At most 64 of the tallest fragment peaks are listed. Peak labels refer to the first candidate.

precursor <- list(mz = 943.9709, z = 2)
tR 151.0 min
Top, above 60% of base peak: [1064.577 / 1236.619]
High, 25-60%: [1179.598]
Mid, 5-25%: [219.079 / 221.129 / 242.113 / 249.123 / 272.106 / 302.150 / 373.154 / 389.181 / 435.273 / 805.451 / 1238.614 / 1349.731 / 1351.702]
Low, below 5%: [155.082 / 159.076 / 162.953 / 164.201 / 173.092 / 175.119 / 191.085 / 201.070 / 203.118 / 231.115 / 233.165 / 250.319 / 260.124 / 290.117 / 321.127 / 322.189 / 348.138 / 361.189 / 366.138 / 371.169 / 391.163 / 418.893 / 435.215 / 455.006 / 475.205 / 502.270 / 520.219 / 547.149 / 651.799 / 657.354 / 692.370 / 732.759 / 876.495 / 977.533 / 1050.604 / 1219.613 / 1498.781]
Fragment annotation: 155.082 -> internal AT-H2O; 159.076 -> internal SA; 173.092 -> internal AT; 175.119 -> y(1); 191.085 -> a(2); 201.070 -> b(2)-H2O; 219.079 -> b(2); 221.129 -> internal TF-CO; 231.115 -> internal TF-H2O; 242.113 -> internal SAT-H2O; 249.123 -> internal TF; 260.124 -> internal SAT; 272.106 -> b(3)-H2O; 290.117 -> b(3); 322.189 -> y(2); 373.154 -> b(4)-H2O; 391.163 -> b(4); 435.273 -> y(3); 520.219 -> b(5)-H2O; 692.370 -> y(5); 805.451 -> y(6); 876.495 -> y(7); 977.533 -> y(8); 1064.577 -> y(9); 1179.598 -> y(10); 1219.613 -> y(11)-NH3; 1236.619 -> y(11); 1349.731 -> y(12)
Likeliest peptide: MSATFIGN(deam)STAIQELFR [very strong, 99%]
Modified residues: deamidation on N8
Molecular formula: C83H131N21O27S
Calculated mass: 1885.9244 Da
Backbone bonds with an ion: 14 of 16
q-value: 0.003
Neutral mass: 1885.927 Da

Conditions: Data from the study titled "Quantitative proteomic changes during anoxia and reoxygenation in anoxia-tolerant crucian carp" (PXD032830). Sample details: organism: Carassius carassius. The proteins had been digested by trypsin. Data acquired on Q Exactive.